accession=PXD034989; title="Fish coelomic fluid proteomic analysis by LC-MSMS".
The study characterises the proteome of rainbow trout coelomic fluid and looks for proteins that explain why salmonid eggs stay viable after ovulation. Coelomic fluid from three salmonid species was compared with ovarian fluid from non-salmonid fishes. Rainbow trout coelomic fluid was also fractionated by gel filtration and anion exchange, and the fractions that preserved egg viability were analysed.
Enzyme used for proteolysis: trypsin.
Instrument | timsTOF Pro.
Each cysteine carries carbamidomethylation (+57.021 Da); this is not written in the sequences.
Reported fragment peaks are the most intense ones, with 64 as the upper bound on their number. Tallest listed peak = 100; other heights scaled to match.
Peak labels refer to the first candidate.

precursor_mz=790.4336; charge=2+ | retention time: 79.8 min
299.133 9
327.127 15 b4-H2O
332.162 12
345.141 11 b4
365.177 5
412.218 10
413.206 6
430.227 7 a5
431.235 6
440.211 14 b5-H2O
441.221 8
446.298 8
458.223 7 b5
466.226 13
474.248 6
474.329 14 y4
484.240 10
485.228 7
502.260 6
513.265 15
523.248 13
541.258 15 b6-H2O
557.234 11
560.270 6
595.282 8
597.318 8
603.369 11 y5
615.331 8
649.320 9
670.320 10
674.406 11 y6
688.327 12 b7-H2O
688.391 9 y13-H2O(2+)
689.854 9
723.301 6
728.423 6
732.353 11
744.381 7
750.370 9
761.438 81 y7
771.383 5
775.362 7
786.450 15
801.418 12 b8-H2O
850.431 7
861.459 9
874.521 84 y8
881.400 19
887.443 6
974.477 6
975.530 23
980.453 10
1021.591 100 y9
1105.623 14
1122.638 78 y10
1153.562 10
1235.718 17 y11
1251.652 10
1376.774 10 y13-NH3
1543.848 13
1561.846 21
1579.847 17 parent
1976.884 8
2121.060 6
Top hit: GEGTLTFISAETLIK
Assignment confidence: confident
Modified residues: none
Chemical formula: C71H118N16O24
Precursor error: +1.4 ppm
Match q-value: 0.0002
Stretches of unproven order: G1-T4, T12-K15